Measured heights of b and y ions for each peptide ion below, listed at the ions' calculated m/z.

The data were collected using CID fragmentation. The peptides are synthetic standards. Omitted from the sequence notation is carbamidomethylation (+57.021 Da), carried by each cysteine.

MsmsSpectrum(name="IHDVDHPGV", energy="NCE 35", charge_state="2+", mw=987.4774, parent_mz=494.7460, mz=[251.150,272.160,359.169,366.177,407.696,409.219,436.206,438.204,465.246,524.246,580.273,623.315,717.331,738.342,875.401], intensity=[57,67,2,10,3,4,16,90,4,4,7,12,73,100,1], assignment=["b2","y3","b6 2+","b3","b7 2+","y4","b8 2+","y8 2+","b4","y5","b5","y6","b6","y7","y8"])

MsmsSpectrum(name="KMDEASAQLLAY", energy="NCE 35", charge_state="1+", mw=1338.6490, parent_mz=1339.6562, mz=[575.249,662.281,733.319,861.377,965.494,974.461,1087.545,1158.582], intensity=[4,3,9,14,1,34,77,100], assignment=["b5","b6","b7","b8","y9","b9","b10","b11"])

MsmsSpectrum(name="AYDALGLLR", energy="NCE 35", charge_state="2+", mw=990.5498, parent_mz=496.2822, mz=[175.119,235.108,288.203,350.135,401.287,421.172,458.309,460.764,534.256,571.393,591.277,642.430,704.361,757.457,817.445], intensity=[3,17,14,18,11,19,100,5,54,30,7,18,13,64,8], assignment=["y1","b2","y2","b3","y3","b4","y4","y8 2+","b5","y5","b6","y6","b7","y7","b8"])

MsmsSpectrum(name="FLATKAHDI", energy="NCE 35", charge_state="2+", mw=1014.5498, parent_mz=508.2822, mz=[247.129,261.160,332.197,342.687,378.206,384.188,385.221,433.245,434.748,442.735,455.225,561.340,583.320,632.377,684.367,755.405,769.436,868.489,884.462], intensity=[6,25,6,1,28,4,6,8,17,70,7,2,9,2,23,100,16,4,2], assignment=["y2","b2","b3","y6 2+","y7 2+","y3","b7 2+","b4","y8 2+","b8 2+","y4","b5","y5","b6","y6","y7","b7","y8","b8"])

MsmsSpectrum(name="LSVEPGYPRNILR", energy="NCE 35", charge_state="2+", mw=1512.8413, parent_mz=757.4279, mz=[384.746,401.287,429.234,466.277,515.330,543.314,607.836,657.370,700.886,768.484,999.526,1085.621,1226.653,1339.737], intensity=[2,2,1,1,3,100,2,3,4,2,2,5,2,11], assignment=["y6 2+","y3","b4","y7 2+","y4","y9 2+","y10 2+","y11 2+","y12 2+","y6","b9","y9","b11","b12"])

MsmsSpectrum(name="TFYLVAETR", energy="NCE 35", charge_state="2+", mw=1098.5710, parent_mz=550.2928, mz=[175.119,249.123,276.167,405.209,412.187,426.235,476.246,499.769,525.271,575.315,624.339,688.399,695.376,824.419,851.462,925.467], intensity=[1,26,11,22,26,10,60,1,30,47,32,27,17,8,100,3], assignment=["y1","b2","y2","y3","b3","y7 2+","y4","y8 2+","b4","y5","b5","y6","b6","b7","y7","b8"])

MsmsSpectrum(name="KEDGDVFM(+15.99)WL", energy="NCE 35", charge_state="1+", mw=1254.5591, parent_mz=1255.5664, mz=[373.172,430.193,465.217,545.220,612.285,644.289,711.353,791.357,883.402,938.392,998.429,1124.472,1127.471], intensity=[1,1,6,32,5,39,6,60,11,41,6,100,12], assignment=["b3","b4","y3","b5","y4","b6","y5","b7","y7","b8","y8","b9","y9"])

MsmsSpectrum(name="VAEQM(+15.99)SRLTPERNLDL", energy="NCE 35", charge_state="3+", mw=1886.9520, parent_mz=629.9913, mz=[247.129,300.155,360.213,409.695,428.730,466.237,474.256,479.254,516.761,535.796,565.287,575.249,613.846,657.362,707.859,730.880,759.400,764.880,794.909,818.383,821.422,856.452,859.431,878.936,894.949,931.467,957.500,1032.514,1070.584], intensity=[3,2,2,9,37,14,1,6,39,3,5,6,5,12,4,9,6,6,32,4,30,87,100,48,38,3,7,10,3], assignment=["y2","b3","y3","b7 2+","y7 2+","b8 2+","y4","y8 2+","b9 2+","y9 2+","b10 2+","b5","y10 2+","y11 2+","b12 2+","y12 2+","y6","b13 2+","y13 2+","b7","b14 2+","y7","y14 2+","b15 2+","y15 2+","b8","y8","b9","y9"])